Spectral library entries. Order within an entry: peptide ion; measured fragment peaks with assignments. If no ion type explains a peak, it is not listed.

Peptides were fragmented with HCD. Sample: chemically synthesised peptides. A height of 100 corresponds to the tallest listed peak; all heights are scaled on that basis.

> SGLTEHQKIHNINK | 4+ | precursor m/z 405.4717
110.0714 | 4% "imm(H)"
117.0660 | 14% "a2"
129.1024 | 11% "y1-H2O"
130.0864 | 4% "y1-NH3"
143.1180 | 16% "GL-CO internal"
145.0609 | 16% "b2"
147.1129 | 6% "y1"
171.1129 | 6% "GL internal"
215.1389 | 3% "LT internal"
261.1556 | 5% "y2"
313.1745 | 5% "y5 2+"
369.7129 | 4% "y6 2+"
377.8846 | 8% "y9 3+"
400.9692 | 9% "p-H2O 4+"
401.2202 | 7% "p-H2O 4+ M+1"
420.8978 | 4% "y10 3+"
454.5809 | 67% "y11 3+"
488.2830 | 7% "y4"
492.2759 | 67% "y12 3+"
497.7936 | 5% "y8 2+"
511.2828 | 100% "y13 3+"
566.3232 | 20% "y9 2+"
608.3138 | 5% "y5-NH3"
621.8385 | 5% "y10-H2O 2+"
625.3426 | 7% "y5"
630.8437 | 12% "y10 2+"
672.8564 | 5% "y11-NH3 2+"
681.3679 | 30% "y11 2+"
Reliability: 0.99

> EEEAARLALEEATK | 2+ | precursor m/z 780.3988
129.1024 | 9% "y1-H2O"
130.0861 | 4% "y1-NH3"
147.1130 | 13% "y1"
230.1493 | 3% "y2-H2O"
248.1605 | 12% "y2"
259.0923 | 3% "b2"
319.1975 | 12% "y3"
430.2304 | 2% "y4-H2O"
448.2398 | 11% "y4"
577.2826 | 5% "y5"
586.8359 | 10% "y11 2+"
621.3048 | 8% "b11 2+"
651.3569 | 14% "y12 2+"
656.8237 | 4% "b12 2+"
690.3652 | 3% "y6"
707.3486 | 4% "b13 2+"
715.8776 | 9% "y13 2+"
771.3949 | 100% "p-H2O 2+"
870.4322 | 3% "b8"
983.5148 | 7% "b9"
1112.5594 | 12% "b10"
1241.6006 | 14% "b11"
1284.6494 | 3% "a12"
1312.6342 | 15% "b12"
1413.6847 | 10% "b13"
Reliability: 0.99

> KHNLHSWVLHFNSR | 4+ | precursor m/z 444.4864
110.0715 | 21% "imm(H)"
120.0811 | 12% "imm(F)"
315.6775 | 12% "b5 2+"
330.6644 | 11% "y5 2+"
376.1942 | 10% "y3"
436.7419 | 7% "y7 2+"
439.9849 | 21% "p-H2O 4+"
440.2315 | 100% "p-NH3 4+"
440.4818 | 79% "p-NH3 4+ M+1"
501.7669 | 8% "b8 2+"
503.9295 | 8% "y12 3+"
505.2513 | 11% "y4-H2O"
523.2631 | 28% "y4"
549.6157 | 71% "y13 3+"
558.3106 | 7% "b9 2+"
573.2939 | 42% "y9 2+"
660.3211 | 12% "y5"
773.4070 | 7% "y6"
Reliability: 0.99

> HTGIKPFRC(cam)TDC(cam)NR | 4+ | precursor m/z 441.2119
110.0715 | 10% "imm(H)"
239.1141 | 7% "b2"
296.1356 | 5% "b3"
381.2246 | 11% "a4"
391.2087 | 6% "b4-H2O"
409.1786 | 41% "y9 3+"
409.2193 | 21% "b4"
436.7100 | 44% "p-H2O 4+"
436.9601 | 38% "p-NH3 4+"
438.5527 | 3% "b11 3+"
449.1929 | 6% "y3"
508.5781 | 4% "y12 3+"
537.3147 | 5% "b5"
542.2612 | 15% "y13 3+"
564.7374 | 11% "y8 2+"
604.2610 | 2% "y9-H2O 2+"
604.7532 | 4% "y9-NH3 2+"
613.2640 | 100% "y9 2+"
Reliability: 0.99

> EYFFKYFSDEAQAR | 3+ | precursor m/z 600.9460
120.0811 | 100% "imm(F)"
136.0760 | 12% "imm(Y)"
203.0665 | 8% "SD internal"
223.1298 | 7% "y4 2+"
245.0771 | 9% "DE internal"
246.1565 | 18% "y2"
265.1186 | 56% "a2"
275.1030 | 16% "b2-H2O"
276.1709 | 9% "FK internal"
293.1134 | 25% "b2"
345.1648 | 13% "y6 2+"
374.2152 | 43% "y3"
388.6807 | 17% "y7 2+"
422.1713 | 38% "b3-H2O"
445.2523 | 80% "y4"
462.2148 | 7% "y8 2+"
503.5780 | 23% "y12 3+"
547.7535 | 8% "b8-H2O 2+"
569.2393 | 14% "b4-H2O"
574.2952 | 45% "y5"
598.7896 | 12% "y10-H2O 2+"
607.7945 | 64% "y10 2+"
672.3224 | 12% "y11-H2O 2+"
681.3290 | 80% "y11 2+"
689.3223 | 41% "y6"
754.8633 | 92% "y12 2+"
776.3547 | 42% "y7"
860.3997 | 26% "b6-H2O"
923.4241 | 7% "y8"
1007.4680 | 16% "b7-H2O"
1086.4874 | 8% "y9"
1209.5277 | 9% "b9-H2O"
Reliability: 0.99

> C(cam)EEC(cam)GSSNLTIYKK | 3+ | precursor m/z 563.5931
129.1027 | 16% "y1-H2O"
133.0432 | 7% "a1"
136.0756 | 6% "imm(Y)"
147.1125 | 8% "y1"
262.0844 | 10% "a2"
290.0807 | 17% "b2"
419.1266 | 8% "b3"
551.3589 | 7% "y4"
555.8156 | 17% "y10 2+"
557.5886 | 100% "p-H2O 3+"
635.8281 | 31% "y11 2+"
652.4040 | 20% "y5"
691.3407 | 16% "y12-H2O 2+"
700.3472 | 59% "y12 2+"
764.8754 | 9% "y13 2+"
924.2894 | 9% "b8"
Reliability: 0.99